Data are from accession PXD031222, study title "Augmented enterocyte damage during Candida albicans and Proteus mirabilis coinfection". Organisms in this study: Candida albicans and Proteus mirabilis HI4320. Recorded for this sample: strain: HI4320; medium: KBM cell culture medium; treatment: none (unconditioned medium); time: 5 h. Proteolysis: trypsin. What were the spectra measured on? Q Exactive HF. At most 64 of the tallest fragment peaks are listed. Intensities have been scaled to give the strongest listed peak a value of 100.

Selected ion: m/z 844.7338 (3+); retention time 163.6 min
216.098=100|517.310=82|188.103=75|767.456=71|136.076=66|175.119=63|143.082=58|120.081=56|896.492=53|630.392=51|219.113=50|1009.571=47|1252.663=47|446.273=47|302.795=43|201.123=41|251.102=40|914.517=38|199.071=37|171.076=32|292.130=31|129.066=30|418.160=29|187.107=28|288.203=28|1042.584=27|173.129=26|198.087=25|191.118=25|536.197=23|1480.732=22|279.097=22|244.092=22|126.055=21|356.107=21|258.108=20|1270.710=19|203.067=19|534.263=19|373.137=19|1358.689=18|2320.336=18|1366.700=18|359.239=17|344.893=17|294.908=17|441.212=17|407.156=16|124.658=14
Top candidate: NTSDVDYQEDINELEHLASALR
Match probability: 99%
Monoisotopic mass: 2531.1776 Da
Error: +0.8 ppm
Intensity explained: 61%
Backbone bonds with an ion: 12 of 21
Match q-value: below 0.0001
Protein's organism: Proteus mirabilis
Order not fixed by the main ion series: N1-T2, S3-D4, V5-I11, N12-E13
Labelled peaks:
216.10	b2
517.31	y5
188.10	a2
767.46	y7
136.08	immonium Y
175.12	y1
896.49	y8
630.39	y6
1009.57	y9
1252.66	y11
446.27	y4
251.10	int DY-CO
199.07	b2-NH3
292.13	int YQ
418.16	b4
288.20	y2
198.09	b2-H2O
536.20	int DYQE
279.10	int DY
244.09	int NE
258.11	int QE
203.07	int SD
373.14	int QED
359.24	y3
407.16	int DYQ